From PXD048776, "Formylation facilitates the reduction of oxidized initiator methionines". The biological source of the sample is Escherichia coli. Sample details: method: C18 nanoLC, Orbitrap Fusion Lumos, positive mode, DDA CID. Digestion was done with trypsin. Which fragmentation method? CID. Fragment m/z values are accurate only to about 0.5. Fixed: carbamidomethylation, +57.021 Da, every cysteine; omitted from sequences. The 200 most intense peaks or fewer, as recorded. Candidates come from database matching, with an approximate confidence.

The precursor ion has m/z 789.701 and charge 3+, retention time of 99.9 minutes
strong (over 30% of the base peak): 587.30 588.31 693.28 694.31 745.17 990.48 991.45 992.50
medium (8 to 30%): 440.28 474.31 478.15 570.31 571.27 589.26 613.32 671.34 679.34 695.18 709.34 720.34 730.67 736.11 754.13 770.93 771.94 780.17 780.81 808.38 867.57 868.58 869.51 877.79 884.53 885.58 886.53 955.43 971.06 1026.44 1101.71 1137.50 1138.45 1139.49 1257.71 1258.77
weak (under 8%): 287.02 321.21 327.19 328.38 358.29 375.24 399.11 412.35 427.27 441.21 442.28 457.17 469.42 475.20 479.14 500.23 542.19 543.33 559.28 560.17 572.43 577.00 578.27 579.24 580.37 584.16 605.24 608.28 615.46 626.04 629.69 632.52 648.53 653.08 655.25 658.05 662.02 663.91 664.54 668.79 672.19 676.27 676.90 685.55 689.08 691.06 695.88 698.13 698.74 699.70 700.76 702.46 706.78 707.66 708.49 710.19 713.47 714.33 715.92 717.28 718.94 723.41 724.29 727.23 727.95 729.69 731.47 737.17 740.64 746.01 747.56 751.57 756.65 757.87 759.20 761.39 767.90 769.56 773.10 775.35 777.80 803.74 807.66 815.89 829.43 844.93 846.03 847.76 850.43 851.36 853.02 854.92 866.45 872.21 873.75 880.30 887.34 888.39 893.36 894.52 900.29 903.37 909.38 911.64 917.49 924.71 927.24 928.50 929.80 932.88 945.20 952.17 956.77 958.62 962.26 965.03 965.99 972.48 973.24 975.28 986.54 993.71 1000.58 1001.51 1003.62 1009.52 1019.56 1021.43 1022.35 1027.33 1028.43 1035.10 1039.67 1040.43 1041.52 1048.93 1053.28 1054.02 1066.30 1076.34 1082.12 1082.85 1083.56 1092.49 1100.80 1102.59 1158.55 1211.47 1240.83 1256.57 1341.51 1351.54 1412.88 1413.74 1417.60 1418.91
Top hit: ANQLWSEVLDNAAFEAEQM[Oxidation]GK
ID confidence: 90%
PTMs: oxidation on M19
Molecular formula: C102H155N27O36S
Monoisotopic mass: 2366.0849 Da
Explained intensity: 12%
Neutral mass: 2366.081 Da
Order not fixed by the main ion series: A1-L4, S6-E7, L9-A12, E17-K21
Peak labels: 608.28 is y5, 679.34 is y6, 808.38 is y7, 955.43 is y8, 478.15 is y8 2+, 1026.44 is y9, 720.34 is y13 2+, 877.79 is y16 2+, 971.06 is y17 2+, 427.27 is b4, 613.32 is b5, 829.43 is b7, 928.50 is b8, 671.34 is b12 2+, 780.81 is b14 2+, 1027.33 is y9 13C